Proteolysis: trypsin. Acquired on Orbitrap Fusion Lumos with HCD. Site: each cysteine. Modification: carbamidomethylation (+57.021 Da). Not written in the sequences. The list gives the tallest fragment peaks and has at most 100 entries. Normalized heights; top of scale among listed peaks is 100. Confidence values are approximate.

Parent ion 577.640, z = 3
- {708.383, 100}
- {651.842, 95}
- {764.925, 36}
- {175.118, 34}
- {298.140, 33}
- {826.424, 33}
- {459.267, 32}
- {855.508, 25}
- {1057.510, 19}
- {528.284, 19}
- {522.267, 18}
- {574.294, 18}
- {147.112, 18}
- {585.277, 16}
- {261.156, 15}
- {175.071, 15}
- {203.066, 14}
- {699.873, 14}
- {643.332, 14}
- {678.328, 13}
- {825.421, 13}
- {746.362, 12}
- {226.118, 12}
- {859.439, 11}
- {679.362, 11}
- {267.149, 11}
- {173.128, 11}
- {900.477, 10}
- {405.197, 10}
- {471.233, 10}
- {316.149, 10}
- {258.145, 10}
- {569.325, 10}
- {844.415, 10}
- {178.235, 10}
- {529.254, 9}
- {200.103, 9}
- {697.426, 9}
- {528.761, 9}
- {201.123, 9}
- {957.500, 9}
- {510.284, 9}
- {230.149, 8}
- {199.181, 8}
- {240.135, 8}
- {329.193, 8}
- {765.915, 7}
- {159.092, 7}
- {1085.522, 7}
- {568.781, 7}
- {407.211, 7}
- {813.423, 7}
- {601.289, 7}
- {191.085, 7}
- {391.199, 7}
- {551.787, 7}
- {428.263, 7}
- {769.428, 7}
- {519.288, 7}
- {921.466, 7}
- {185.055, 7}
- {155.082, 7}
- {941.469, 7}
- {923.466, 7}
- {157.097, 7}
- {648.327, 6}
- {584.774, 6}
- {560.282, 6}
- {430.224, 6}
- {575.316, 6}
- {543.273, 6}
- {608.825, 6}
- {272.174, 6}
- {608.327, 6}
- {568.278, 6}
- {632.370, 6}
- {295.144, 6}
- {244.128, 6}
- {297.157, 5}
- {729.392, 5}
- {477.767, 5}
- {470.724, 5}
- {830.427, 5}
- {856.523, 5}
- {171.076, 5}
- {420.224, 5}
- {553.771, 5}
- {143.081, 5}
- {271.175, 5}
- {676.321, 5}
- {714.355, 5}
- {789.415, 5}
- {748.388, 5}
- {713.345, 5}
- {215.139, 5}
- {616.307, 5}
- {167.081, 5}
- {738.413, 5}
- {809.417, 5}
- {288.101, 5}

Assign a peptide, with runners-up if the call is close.
DSLISIRDEKDGLNR
Reliability: 0.99

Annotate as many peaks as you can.
173.128,internal-SL-CO
175.071,a2
175.118,y1
185.055,b2-H2O
201.123,internal-SL
203.066,b2
230.149,internal-EK-CO
240.135,internal-EK-H2O
244.128,internal-KD
258.145,internal-EK
298.140,b3-H2O
316.149,b3
407.211,y7-H2O++
459.267,y4
510.284,y13+++
543.273,y9-NH3++
551.787,y9++
574.294,y5
608.327,y10++
608.825,y10++ 13C
643.332,y11-NH3++
651.842,y11++
699.873,y12-NH3++
708.383,y12++
764.925,y13++
813.423,y7-H2O
900.477,b8